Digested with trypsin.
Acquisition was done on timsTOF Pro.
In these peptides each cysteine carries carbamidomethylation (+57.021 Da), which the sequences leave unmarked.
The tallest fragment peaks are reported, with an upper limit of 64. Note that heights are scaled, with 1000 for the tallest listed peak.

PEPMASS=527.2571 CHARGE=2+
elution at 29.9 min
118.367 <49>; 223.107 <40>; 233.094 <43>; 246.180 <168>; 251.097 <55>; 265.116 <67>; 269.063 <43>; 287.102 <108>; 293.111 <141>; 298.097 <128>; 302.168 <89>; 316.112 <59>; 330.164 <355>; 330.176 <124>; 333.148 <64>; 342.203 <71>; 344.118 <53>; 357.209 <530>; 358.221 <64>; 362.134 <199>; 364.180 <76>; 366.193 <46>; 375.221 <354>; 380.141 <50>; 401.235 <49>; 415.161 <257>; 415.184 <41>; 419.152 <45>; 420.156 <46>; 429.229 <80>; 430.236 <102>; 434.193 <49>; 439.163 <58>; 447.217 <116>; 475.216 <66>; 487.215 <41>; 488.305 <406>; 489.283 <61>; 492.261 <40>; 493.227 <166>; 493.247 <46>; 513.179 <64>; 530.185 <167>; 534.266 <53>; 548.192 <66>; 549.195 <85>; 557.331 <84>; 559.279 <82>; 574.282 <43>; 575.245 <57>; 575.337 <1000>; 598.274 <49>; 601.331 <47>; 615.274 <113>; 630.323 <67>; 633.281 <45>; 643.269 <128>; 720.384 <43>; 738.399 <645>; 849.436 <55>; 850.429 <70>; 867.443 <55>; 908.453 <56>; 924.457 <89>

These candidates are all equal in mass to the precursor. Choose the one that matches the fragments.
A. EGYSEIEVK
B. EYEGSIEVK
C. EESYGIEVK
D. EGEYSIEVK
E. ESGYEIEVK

EGEYSIEVK, labeled D.

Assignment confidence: near certain, 99%
Fragment annotation: 246.180 [y2]; 265.116 [int. EY-CO]; 293.111 [int. EY]; 316.112 [b3]; 330.164 [int. SIE]; 342.203 [int. IEV]; 357.209 [y3-H2O]; 362.134 [int. EYS-H2O]; 375.221 [y3]; 380.141 [int. EYS]; 429.229 [int. SIEV]; 488.305 [y4]; 493.227 [int. EYSI]; 548.192 [b5-H2O]; 557.331 [y5-H2O]; 575.337 [y5]; 720.384 [y6-H2O]; 738.399 [y6]; 849.436 [y7-H2O]; 867.443 [y7]; 924.457 [y8]